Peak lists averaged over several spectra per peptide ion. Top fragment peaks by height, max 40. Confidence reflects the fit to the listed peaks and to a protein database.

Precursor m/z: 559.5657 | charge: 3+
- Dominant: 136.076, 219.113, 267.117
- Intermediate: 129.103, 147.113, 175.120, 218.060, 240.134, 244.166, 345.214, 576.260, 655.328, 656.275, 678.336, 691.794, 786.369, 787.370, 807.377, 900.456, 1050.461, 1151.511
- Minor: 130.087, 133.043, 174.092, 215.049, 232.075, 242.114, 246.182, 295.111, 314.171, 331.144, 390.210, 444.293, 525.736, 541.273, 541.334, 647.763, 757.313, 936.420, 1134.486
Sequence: YMAC[Carbamidomethyl]TNEEC[Carbamidomethyl]KNTR, 0.99
PTMs: carbamidomethylation on C4 and carbamidomethylation on C9
Formula: C65H105N21O25S3
Calculated monoisotopic mass: 1675.6753 Da
Share of listed intensity explained: 49%
Bonds covered: 10 of 12
Protein's organism: Escherichia coli
Residues the ladder does not order: C9-K10, N11-T12
Matched peaks: 133.043 (imm(C(cam))) | 136.076 (imm(Y)) | 175.120 (y1) | 232.075 (AC[Carbamidomethyl] internal) | 267.117 (a2) | 295.111 (b2) | 390.210 (y3) | 525.736 (y8^2+) | 576.260 (y9^2+) | 647.763 (y10-NH3^2+) | 656.275 (y10^2+) | 678.336 (y5) | 691.794 (y11^2+) | 757.313 (y12^2+) | 807.377 (y6) | 936.420 (y7) | 1050.461 (y8) | 1134.486 (y9-NH3) | 1151.511 (y9)

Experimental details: The biological source of the sample is Escherichia coli. The experiment used HCD for fragmentation.